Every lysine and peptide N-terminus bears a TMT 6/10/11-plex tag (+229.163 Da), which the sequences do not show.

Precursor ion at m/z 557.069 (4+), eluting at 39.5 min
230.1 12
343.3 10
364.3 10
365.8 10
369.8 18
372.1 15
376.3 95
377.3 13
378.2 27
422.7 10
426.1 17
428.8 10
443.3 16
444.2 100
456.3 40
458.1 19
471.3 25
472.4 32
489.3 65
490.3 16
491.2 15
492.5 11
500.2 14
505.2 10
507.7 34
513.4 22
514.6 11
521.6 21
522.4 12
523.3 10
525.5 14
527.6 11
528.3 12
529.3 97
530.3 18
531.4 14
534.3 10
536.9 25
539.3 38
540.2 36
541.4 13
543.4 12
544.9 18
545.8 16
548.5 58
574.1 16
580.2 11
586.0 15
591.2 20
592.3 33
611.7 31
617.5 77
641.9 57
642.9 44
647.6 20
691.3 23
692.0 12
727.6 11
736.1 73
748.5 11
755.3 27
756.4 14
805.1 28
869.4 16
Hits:
- NANPEWNQVVNLQIK (0.99)
Modifications: only the fixed ones
Elemental formula: C94[13C]8H163N25[15N]2O28
Calculated mass: 2224.2370 Da
Cleavages seen: 10 of 14
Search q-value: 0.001
Source protein: Myoferlin (MYOF, Q9NZM1)
Ion assignments: y1 = 376.3 | y1 M+1 = 377.3 | y2-H2O or b6++ = 471.3 | y6++ = 472.4 | y2 = 489.3 | y2 M+1 = 490.3 | b7++ = 528.3 | b3 = 529.3 | b3 M+1 = 530.3 | y8++ = 586.0 | b8++ = 592.3 | y3 = 617.5 | b9++ = 641.9 | b10++ = 691.3 | y10++ = 736.1 | b11++ = 748.5 | b5 = 755.3 | b5 M+1 = 756.4 | b12++ = 805.1

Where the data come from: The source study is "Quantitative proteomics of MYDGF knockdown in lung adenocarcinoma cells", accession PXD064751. Sample: Homo sapiens. Digestion protease: trypsin. The spectra come from Orbitrap Fusion Lumos, and fragmentation was by CID. Fragments were measured at unit resolution, so match them within 0.5 m/z.